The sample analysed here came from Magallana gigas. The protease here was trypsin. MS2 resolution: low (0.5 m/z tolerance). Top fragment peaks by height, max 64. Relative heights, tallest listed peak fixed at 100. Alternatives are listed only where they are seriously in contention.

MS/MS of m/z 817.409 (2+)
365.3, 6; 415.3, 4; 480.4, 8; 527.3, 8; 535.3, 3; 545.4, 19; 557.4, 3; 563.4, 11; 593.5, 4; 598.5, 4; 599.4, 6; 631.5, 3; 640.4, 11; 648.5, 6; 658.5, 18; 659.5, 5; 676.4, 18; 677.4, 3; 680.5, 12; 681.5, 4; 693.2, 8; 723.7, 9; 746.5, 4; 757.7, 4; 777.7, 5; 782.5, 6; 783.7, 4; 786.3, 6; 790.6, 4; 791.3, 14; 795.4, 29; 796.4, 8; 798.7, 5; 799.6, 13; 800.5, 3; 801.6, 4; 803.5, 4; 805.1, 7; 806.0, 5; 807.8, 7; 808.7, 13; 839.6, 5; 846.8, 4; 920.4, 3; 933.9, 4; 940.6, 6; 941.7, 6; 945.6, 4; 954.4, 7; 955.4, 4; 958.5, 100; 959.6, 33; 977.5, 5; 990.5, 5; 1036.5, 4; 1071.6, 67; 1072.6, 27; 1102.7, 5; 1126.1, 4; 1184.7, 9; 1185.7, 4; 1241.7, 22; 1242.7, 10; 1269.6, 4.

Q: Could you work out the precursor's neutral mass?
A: 1632.803 Da = 2 × (m/z − 1.00728).

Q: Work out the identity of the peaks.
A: 480.4 y(4), 527.3 y(9)-H2O++, 535.3 a(6), 545.4 b(6)-H2O, 563.4 b(6), 593.5 y(5), 658.5 b(7)-H2O, 659.5 b(7)-H2O M+1, 676.4 b(7), 677.4 b(7) M+1, 680.5 y(6), 681.5 y(6) M+1, 723.7 y(13)++, 795.4 y(7), 796.4 y(7) M+1, 808.7 p-H2O++, 839.6 b(8), 958.5 y(8), 959.6 y(8) M+1, 1071.6 y(9), 1072.6 y(9) M+1, 1184.7 y(10), 1185.7 y(10) M+1, 1241.7 y(11), 1242.7 y(11) M+1, 1269.6 b(12)

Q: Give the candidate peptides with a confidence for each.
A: TSGFGLIYDSLDFAK (confidence 99%)

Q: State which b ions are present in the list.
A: b6, b7, b8 and b12.